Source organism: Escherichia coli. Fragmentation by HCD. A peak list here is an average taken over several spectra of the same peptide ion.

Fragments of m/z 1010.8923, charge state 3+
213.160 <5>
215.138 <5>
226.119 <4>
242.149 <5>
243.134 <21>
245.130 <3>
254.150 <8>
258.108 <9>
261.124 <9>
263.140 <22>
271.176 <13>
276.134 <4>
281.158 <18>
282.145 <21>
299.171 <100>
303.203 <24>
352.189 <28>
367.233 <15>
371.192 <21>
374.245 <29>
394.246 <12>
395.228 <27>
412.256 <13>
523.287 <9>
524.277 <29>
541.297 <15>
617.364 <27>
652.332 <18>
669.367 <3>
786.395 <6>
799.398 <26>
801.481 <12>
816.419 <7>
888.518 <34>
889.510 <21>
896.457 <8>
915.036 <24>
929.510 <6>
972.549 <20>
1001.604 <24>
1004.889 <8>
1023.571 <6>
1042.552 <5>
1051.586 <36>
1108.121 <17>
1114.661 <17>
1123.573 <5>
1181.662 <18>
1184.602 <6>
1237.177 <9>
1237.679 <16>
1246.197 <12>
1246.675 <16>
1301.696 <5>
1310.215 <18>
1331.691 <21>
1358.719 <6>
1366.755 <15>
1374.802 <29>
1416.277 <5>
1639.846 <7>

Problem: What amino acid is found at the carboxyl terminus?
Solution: Lysine (K)

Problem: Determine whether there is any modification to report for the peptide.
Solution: Yes, the peptide carries deamidation on N11.

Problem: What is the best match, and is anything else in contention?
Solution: {"QAVLEQFLGTN(+0.98)GQRIPYIISIAGSVAVGK": 0.99}

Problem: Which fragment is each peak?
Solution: 213.16 [internal VL], 215.14 [internal LE-CO], 242.15 [internal IAG], 243.13 [internal LE], 258.11 [internal EQ], 261.12 [internal PY], 271.18 [a3], 276.13 [internal QF], 281.16 [b3-H2O], 282.15 [b3-NH3], 299.17 [b3], 303.20 [y3], 371.19 [internal LEQ], 374.25 [y4], 394.25 [b4-H2O], 395.23 [b4-NH3], 412.26 [b4], 523.29 [b5-H2O], 524.28 [b5-NH3], 541.30 [b5], 617.36 [y7], 652.33 [b6-NH3], 799.40 [b7-NH3], 801.48 [y9], 816.42 [b7], 888.52 [y10], 889.51 [y10 isotope], 915.04 [y18++], 929.51 [b8], 972.55 [y19++], 1001.60 [y11], 1004.89 [p-H2O+++], 1051.59 [y21++], 1108.12 [y22++], 1181.66 [y23++], 1184.60 [b11-H2O], 1237.18 [y24-NH3++], 1237.68 [y24-NH3++ isotope], 1301.70 [y25-NH3++], 1310.22 [y25++], 1366.76 [y26++], 1374.80 [y14], 1416.28 [y27++], 1639.85 [b15-NH3]

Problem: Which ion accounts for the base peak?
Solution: m/z: 299.171 | Ion: b3 | Description: the first 3 residues (QAV), charge 1+

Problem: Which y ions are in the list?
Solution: y3, y4, y7, y9, y10, y11, y14, y18, y19, y21, y22, y23, y25, y26 and y27.

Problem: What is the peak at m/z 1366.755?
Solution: The peak at m/z 1366.755 is assigned to y26++, which represents the last 26 residues (LEQFLGTNGQRIPYIISIAGSVAVGK), charge 2+.